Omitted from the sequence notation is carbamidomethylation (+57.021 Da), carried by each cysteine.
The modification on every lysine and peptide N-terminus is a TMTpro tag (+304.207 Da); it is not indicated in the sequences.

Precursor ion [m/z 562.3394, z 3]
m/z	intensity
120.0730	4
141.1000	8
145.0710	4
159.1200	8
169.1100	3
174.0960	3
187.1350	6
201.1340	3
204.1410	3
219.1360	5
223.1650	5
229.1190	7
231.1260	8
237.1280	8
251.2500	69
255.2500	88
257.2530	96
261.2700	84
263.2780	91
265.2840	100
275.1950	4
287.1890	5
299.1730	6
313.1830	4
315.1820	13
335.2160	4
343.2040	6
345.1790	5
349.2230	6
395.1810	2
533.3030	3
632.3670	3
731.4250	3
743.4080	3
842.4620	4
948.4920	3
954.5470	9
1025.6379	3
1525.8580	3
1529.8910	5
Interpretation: KGCVVTISGR
Estimated probability: 0.90
Precursor mass error: +0.7 ppm
Backbone bonds with an ion: 3 of 9
Observed mass: 1683.996 Da
Fragment assignments: 533.3030 -> y5; 632.3670 -> y6; 948.4920 -> y9

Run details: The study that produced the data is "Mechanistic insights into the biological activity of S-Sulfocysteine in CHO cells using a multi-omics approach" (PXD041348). Material from Cricetulus griseus was analysed. Conditions of this sample: run type: fraction series; strain: CHO-K1 GS; material: cells; extract: tryptic peptides, high pH reversed-phase fraction; fraction: fraction 4. The proteins were cleaved with trypsin. Which instrument? timsTOF Pro.